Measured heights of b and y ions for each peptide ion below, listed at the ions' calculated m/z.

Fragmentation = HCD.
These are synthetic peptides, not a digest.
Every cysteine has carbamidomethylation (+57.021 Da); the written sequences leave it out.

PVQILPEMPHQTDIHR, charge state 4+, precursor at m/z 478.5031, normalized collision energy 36
```
  156.593 <7> "y2^2+"
  175.119 <177> "y1"
  197.128 <215> "b2"
  213.135 <41> "y3^2+"
  312.178 <91> "y2"
  325.187 <999> "b3"
  335.174 <10> "y8^3+"
  385.201 <7> "y6^2+"
  425.262 <215> "y3"
  438.271 <346> "b4"
  453.731 <305> "y7^2+"
  502.257 <256> "y8^2+"
  540.289 <70> "y4"
  551.355 <54> "b5"
  567.777 <47> "y9^2+"
  632.299 <34> "y10^2+"
  641.337 <209> "y5"
  680.825 <109> "y11^2+"
  769.395 <316> "y6"
  906.454 <114> "y7"
  1003.507 <355> "y8"
  1134.547 <32> "y9"
  1263.590 <13> "y10"
```

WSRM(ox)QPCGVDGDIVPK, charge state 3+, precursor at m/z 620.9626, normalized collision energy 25
```
  147.113 <120> "y1"
  244.166 <999> "y2"
  353.160 <96> "b5^2+"
  421.735 <62> "y8^2+"
  481.702 <488> "b7^2+"
  510.213 <204> "b8^2+"
  559.747 <384> "b9^2+"
  578.787 <802> "y11^2+"
  617.261 <265> "b10^2+"
  628.366 <198> "y6"
  703.285 <355> "b12^2+"
  705.314 <520> "b5"
  743.393 <720> "y7"
  759.827 <319> "b13^2+"
  794.385 <192> "y14^2+"
  809.361 <321> "b14^2+"
  837.901 <298> "y15^2+"
  842.462 <120> "y8"
  857.887 <109> "b15^2+"
  899.483 <731> "y9"
  1059.514 <100> "y10"
```

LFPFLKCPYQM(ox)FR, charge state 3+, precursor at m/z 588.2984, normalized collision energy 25
```
  175.119 <9> "y1"
  261.160 <186> "b2"
  299.144 <2> "y4^2+"
  322.187 <8> "y2"
  358.213 <58> "b3"
  429.202 <22> "y6^2+"
  469.223 <19> "y3"
  509.218 <20> "y7^2+"
  573.265 <66> "y8^2+"
  597.281 <37> "y4"
  629.807 <201> "y9^2+"
  703.341 <190> "y10^2+"
  751.868 <999> "y11^2+"
  760.345 <7> "y5"
  825.402 <13> "y12^2+"
  857.397 <81> "y6"
  1017.428 <64> "y7"
  1145.523 <17> "y8"
  1258.607 <4> "y9"
```

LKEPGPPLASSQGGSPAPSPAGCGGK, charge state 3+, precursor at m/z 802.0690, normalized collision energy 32
```
  147.113 <14> "y1"
  204.134 <18> "y2"
  242.186 <93> "b2"
  261.156 <50> "y3"
  323.652 <109> "y7^2+"
  360.208 <8> "b7^2+"
  367.169 <13> "y8^2+"
  371.229 <149> "b3"
  415.695 <335> "y9^2+"
  421.186 <49> "y4"
  451.213 <29> "y10^2+"
  478.208 <122> "y5"
  495.785 <10> "b10^2+"
  499.740 <139> "y11^2+"
  525.303 <21> "b5"
  543.256 <24> "y12^2+"
  549.245 <40> "y6"
  603.330 <17> "b12^2+"
  622.356 <17> "b6"
  631.841 <14> "b13^2+"
  646.298 <623> "y7"
  660.351 <26> "b14^2+"
  703.867 <61> "b15^2+"
  719.409 <15> "b7"
  733.330 <150> "y8"
  752.394 <16> "b16^2+"
  787.912 <31> "b17^2+"
  830.383 <999> "y9"
  836.439 <16> "b18^2+"
  901.420 <166> "y10"
  940.452 <31> "y21^2+"
  990.562 <22> "b10"
  992.510 <9> "b22^2+"
  998.472 <537> "y11"
  1017.489 <35> "y23^2+"
  1077.594 <21> "b11"
  1085.504 <48> "y12"
  1129.547 <7> "b25^2+"
  1142.526 <33> "y13"
  1199.547 <79> "y14"
  1205.652 <35> "b12"
  1262.674 <11> "b13"
  1319.695 <26> "b14"
  1406.727 <98> "b15"
  1414.638 <9> "y16"
  1501.670 <9> "y17"
  1572.707 <8> "y18"
  1574.817 <23> "b17"
```

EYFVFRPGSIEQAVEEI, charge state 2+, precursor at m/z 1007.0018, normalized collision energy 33
```
  132.102 <598> "y1"
  261.145 <152> "y2"
  293.113 <942> "b2"
  390.187 <146> "y3"
  440.182 <630> "b3"
  539.250 <233> "b4"
  663.330 <121> "b11^2+"
  727.359 <160> "b12^2+"
  762.878 <569> "b13^2+"
  787.415 <100> "y14^2+"
  812.412 <80> "b14^2+"
  842.420 <999> "b6"
  1083.526 <150> "b9"
  1196.610 <339> "b10"
  1325.652 <748> "b11"
  1327.685 <158> "y12"
  1453.711 <306> "b12"
  1474.754 <272> "y13"
  1524.748 <507> "b13"
  1573.822 <139> "y14"
  1623.817 <364> "b14"
  1720.891 <79> "y15"
  1752.859 <135> "b15"
```

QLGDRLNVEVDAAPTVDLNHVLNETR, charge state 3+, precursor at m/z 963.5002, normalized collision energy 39
```
  175.119 <999> "y1"
  242.150 <159> "b2"
  276.167 <191> "y2"
  519.252 <78> "y4"
  632.336 <152> "y5"
  731.405 <90> "y6"
  868.464 <145> "y7"
  982.506 <96> "y8"
  1025.537 <100> "b9"
  1095.591 <130> "y9"
  1210.617 <104> "y10"
  1239.633 <164> "b11"
  1310.670 <115> "b12"
  1507.786 <162> "y13"
```

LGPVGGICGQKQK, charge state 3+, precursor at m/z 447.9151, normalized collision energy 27
```
  147.113 <77> "y1"
  171.113 <114> "b2"
  268.166 <22> "b3"
  275.171 <31> "y2"
  367.234 <9> "b4"
  374.692 <62> "y6^2+"
  403.266 <24> "y3"
  424.255 <36> "b5"
  431.234 <17> "y7^2+"
  459.745 <56> "y8^2+"
  481.277 <22> "b6"
  488.256 <907> "y9^2+"
  537.790 <439> "y10^2+"
  586.316 <503> "y11^2+"
  588.346 <89> "y5"
  614.827 <999> "y12^2+"
  748.377 <122> "y6"
  861.461 <9> "y7"
  918.483 <38> "y8"
  975.504 <146> "y9"
```

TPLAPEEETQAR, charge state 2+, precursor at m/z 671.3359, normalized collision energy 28
```
  175.119 <34> "y1"
  199.108 <122> "b2"
  312.192 <282> "b3"
  383.229 <488> "b4"
  475.262 <23> "y4"
  480.225 <254> "y8^2+"
  515.744 <91> "y9^2+"
  572.286 <9> "y10^2+"
  604.305 <42> "y5"
  609.324 <14> "b6"
  620.812 <160> "y11^2+"
  733.348 <44> "y6"
  862.390 <34> "y7"
  959.443 <999> "y8"
  1030.480 <211> "y9"
  1143.564 <96> "y10"
```

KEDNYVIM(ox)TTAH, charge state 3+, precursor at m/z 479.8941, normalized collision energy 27
```
  156.077 <999> "y1"
  215.108 <13> "y4^2+"
  227.114 <120> "y2"
  258.145 <14> "b2"
  288.626 <60> "y5^2+"
  325.643 <26> "b5^2+"
  328.162 <117> "y3"
  345.168 <257> "y6^2+"
  373.172 <32> "b3"
  375.177 <79> "b6^2+"
  394.702 <16> "y7^2+"
  429.209 <329> "y4"
  431.719 <22> "b7^2+"
  476.234 <16> "y8^2+"
  487.215 <230> "b4"
  576.245 <631> "y5"
  650.278 <906> "b5"
  689.329 <620> "y6"
  749.346 <557> "b6"
  788.397 <37> "y7"
  862.430 <108> "b7"
```

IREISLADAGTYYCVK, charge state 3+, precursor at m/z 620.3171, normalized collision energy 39
```
  136.075 <999> "imm Y"
  147.113 <884> "y1"
  246.181 <221> "y2"
  270.192 <73> "b2"
  399.235 <143> "b3"
  406.212 <609> "y3"
  512.319 <238> "b4"
  569.275 <557> "y4"
  599.351 <866> "b5"
  712.435 <732> "b6"
  732.339 <318> "y5"
  783.472 <244> "b7"
  833.386 <83> "y6"
  890.408 <191> "y7"
  898.499 <959> "b8"
  961.445 <120> "y8"
  1026.558 <90> "b10"
```

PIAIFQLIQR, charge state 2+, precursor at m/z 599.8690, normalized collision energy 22
```
  175.119 <154> "y1"
  211.144 <695> "b2"
  282.181 <585> "b3"
  303.178 <164> "y2"
  395.265 <481> "b4"
  416.262 <193> "y3"
  494.801 <39> "y8^2+"
  529.346 <160> "y4"
  542.334 <168> "b5"
  551.343 <41> "y9^2+"
  657.404 <267> "y5"
  670.392 <92> "b6"
  783.476 <108> "b7"
  804.473 <825> "y6"
  896.560 <66> "b8"
  917.557 <287> "y7"
  988.594 <999> "y8"
  1024.619 <50> "b9"
  1101.678 <55> "y9"
```

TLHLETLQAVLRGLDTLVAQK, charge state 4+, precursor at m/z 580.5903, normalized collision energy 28
```
  147.113 <93> "y1"
  215.139 <78> "b2"
  279.684 <67> "y5^2+"
  346.208 <102> "y3"
  404.732 <100> "b7^2+"
  445.277 <163> "y4"
  468.761 <84> "b8^2+"
  607.367 <275> "y11^2+"
  656.901 <442> "y12^2+"
  692.420 <999> "y13^2+"
  695.372 <320> "b6"
  756.449 <579> "y14^2+"
  773.459 <64> "b14^2+"
  808.456 <96> "b7"
  830.973 <91> "b15^2+"
```

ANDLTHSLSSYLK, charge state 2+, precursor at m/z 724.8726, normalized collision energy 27
```
  147.113 <668> "y1"
  186.087 <193> "b2"
  260.197 <393> "y2"
  301.114 <999> "b3"
  414.198 <154> "b4"
  423.260 <139> "y3"
  467.753 <193> "y8^2+"
  470.230 <60> "b9^2+"
  510.292 <151> "y4"
  513.746 <26> "b10^2+"
  515.246 <212> "b5"
  518.277 <211> "y9^2+"
  574.819 <320> "y10^2+"
  595.278 <47> "b11^2+"
  597.324 <265> "y5"
  632.333 <555> "y11^2+"
  651.820 <22> "b12^2+"
  652.305 <242> "b6"
  689.354 <279> "y12^2+"
  710.408 <248> "y6"
  739.337 <222> "b7"
  797.440 <769> "y7"
  852.421 <144> "b8"
  934.499 <883> "y8"
  939.453 <152> "b9"
  1026.485 <137> "b10"
  1035.547 <830> "y9"
  1148.631 <122> "y10"
  1189.548 <259> "b11"
  1263.658 <120> "y11"
  1302.632 <321> "b12"
```